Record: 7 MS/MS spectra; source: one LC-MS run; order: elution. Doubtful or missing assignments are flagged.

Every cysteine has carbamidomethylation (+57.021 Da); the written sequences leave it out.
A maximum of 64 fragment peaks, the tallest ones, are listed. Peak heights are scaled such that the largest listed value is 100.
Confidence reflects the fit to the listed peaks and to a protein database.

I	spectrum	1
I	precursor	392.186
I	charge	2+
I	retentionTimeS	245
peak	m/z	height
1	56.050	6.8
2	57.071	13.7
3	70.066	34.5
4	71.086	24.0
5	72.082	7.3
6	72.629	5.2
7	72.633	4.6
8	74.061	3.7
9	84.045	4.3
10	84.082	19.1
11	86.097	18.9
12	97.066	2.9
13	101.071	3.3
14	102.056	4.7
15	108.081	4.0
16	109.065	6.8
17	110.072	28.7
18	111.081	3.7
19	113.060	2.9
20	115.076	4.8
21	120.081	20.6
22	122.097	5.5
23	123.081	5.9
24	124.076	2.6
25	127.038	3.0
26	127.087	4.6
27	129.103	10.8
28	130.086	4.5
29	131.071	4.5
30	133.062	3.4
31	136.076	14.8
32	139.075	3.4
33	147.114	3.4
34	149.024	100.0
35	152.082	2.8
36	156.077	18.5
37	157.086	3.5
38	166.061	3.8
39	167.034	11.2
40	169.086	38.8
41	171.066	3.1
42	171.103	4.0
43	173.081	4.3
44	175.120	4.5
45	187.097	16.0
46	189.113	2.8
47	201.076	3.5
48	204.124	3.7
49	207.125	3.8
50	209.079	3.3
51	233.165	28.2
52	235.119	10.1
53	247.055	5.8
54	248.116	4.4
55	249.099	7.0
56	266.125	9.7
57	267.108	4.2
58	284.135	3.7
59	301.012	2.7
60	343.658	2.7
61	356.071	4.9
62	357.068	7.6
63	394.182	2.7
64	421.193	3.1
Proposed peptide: not identified

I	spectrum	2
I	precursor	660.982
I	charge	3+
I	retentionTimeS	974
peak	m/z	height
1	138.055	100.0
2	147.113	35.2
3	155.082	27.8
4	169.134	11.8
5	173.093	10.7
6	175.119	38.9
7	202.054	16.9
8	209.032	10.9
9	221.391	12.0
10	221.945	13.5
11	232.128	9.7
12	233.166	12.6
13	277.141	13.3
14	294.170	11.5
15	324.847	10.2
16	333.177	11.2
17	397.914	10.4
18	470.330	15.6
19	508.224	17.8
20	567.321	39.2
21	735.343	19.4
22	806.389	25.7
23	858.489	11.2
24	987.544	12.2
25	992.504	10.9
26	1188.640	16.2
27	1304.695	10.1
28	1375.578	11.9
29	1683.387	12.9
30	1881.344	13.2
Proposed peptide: unidentified

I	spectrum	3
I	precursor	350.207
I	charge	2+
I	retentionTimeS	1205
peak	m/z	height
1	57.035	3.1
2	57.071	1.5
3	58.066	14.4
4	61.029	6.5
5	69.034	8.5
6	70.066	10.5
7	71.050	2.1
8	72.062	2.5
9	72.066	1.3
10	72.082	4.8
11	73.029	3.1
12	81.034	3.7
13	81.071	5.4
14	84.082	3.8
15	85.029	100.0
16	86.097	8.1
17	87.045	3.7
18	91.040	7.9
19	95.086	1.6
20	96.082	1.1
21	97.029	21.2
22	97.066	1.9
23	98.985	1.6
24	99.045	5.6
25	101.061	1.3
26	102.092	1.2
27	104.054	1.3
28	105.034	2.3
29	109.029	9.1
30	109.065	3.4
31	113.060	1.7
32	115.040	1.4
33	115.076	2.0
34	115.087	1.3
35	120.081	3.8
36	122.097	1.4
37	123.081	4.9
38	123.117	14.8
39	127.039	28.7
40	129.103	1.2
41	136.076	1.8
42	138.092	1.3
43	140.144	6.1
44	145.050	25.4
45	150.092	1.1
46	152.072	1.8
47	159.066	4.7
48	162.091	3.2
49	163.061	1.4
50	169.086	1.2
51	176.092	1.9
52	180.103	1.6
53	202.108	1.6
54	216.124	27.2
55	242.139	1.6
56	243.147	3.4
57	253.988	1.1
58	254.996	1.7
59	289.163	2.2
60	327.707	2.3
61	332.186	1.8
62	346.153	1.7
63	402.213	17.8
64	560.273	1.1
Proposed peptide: unassigned

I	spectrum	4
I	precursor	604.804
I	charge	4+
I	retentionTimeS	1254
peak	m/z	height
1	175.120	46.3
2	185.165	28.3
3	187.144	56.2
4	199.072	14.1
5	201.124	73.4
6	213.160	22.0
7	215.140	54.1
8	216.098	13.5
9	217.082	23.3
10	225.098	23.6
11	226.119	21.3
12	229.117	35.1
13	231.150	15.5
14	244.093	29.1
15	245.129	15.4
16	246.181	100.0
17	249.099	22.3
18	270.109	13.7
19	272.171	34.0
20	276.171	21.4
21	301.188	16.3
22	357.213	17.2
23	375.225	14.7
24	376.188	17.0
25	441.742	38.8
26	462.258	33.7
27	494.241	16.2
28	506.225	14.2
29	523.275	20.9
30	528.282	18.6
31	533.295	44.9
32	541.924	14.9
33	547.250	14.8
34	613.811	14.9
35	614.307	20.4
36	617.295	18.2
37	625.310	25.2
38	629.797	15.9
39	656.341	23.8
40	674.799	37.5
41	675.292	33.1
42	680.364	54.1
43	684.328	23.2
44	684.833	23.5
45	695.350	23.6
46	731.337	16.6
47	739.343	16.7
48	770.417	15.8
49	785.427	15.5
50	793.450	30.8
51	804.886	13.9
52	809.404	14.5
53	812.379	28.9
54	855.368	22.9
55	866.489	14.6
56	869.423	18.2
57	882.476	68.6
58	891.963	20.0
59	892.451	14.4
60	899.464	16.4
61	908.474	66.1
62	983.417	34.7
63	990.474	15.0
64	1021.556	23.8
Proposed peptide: FKDDQPQRDQHLDLFASEVK
Probability correct: 0.99
PTMs: none
Bond coverage: 13 of 19
Peak assignments:
- 246.181: y2
- 276.171: b2
- 357.213: y3-18
- 375.225: y3
- 376.188: int DLF
- 462.258: y4
- 494.241: int DQHL
- 506.225: b4
- 533.295: y5
- 541.924: b13(3+)
- 625.310: int PQRDQ
- 629.797: b10(2+)
- 680.364: y6
- 731.337: b6
- 793.450: y7
- 812.379: b13(2+)
- 891.963: y15(2+)
- 908.474: y8
- 1021.556: y9

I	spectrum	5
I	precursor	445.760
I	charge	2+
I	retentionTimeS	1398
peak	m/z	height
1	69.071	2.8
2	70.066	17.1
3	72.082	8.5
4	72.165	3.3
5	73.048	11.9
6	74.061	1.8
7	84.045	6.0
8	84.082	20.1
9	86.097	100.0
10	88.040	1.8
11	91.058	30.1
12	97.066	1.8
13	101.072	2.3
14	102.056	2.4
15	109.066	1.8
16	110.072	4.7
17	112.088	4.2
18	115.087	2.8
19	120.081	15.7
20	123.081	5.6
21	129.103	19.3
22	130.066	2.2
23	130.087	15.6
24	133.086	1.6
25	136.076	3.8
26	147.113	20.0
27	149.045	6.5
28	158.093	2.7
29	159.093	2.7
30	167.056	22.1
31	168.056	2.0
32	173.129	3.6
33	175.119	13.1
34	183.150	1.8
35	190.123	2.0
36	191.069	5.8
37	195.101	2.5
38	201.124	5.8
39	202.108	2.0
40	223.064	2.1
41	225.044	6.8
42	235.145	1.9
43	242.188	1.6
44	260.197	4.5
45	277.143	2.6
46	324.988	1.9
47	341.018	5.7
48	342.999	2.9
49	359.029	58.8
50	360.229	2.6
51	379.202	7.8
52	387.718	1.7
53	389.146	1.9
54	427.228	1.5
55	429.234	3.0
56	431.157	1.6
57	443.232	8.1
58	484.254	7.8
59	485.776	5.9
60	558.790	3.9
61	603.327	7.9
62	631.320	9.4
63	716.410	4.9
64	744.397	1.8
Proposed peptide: unidentified

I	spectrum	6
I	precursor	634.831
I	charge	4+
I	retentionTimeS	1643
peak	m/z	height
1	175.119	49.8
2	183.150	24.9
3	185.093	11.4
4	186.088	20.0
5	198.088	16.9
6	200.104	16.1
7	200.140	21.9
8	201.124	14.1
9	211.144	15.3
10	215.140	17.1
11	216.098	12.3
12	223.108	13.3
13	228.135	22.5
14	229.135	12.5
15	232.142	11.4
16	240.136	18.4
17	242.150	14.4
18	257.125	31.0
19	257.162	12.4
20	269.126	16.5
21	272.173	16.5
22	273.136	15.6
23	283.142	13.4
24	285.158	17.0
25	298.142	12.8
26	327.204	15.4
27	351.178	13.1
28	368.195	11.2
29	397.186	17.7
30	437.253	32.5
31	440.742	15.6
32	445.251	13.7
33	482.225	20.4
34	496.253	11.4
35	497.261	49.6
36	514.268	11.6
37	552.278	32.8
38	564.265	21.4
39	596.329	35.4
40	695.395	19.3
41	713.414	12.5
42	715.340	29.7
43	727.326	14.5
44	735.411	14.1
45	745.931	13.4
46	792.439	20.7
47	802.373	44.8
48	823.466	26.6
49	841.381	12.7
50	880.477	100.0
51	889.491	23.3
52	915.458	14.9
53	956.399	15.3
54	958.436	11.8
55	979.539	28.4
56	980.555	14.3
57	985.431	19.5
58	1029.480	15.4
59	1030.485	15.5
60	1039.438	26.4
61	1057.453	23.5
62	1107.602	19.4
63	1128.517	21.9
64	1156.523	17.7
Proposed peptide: no reliable match

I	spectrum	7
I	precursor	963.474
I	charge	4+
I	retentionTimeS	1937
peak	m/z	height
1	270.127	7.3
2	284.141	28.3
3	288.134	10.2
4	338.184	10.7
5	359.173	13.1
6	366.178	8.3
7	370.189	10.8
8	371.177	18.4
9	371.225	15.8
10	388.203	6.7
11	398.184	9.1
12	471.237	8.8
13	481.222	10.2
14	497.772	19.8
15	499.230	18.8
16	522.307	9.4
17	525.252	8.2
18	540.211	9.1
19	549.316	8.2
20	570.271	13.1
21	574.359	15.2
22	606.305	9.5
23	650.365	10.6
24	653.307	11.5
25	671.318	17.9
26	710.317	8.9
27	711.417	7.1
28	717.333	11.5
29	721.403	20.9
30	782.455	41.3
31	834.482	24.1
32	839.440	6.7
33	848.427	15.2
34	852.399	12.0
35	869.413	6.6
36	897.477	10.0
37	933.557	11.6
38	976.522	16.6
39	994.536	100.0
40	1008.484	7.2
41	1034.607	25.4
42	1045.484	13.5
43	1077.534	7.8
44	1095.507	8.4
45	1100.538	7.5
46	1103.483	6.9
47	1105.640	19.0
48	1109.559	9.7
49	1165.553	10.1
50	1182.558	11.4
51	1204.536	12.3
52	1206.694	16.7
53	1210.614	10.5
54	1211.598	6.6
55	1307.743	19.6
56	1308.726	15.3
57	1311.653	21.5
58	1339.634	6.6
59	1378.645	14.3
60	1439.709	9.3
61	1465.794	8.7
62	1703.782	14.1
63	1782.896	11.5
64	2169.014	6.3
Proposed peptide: not identified

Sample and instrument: The sample analysed here came from Nitrospira moscoviensis. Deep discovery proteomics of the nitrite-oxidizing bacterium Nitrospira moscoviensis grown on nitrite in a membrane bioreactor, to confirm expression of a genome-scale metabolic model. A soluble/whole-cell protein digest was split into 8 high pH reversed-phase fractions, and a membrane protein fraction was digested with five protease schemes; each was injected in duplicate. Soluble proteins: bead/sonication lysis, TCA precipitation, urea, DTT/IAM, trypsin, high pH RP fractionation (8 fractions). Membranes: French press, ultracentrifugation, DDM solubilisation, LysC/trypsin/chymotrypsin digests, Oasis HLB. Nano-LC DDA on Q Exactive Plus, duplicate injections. Conditions of this sample: strain: M-1; genome: NZ_CP011801.1; material: cells; medium: NOB mineral salts medium with nitrite; setting: membrane bioreactor, steady state; extract: membrane protein fraction (DDM solubilised). Proteins were subjected to digestion with trypsin.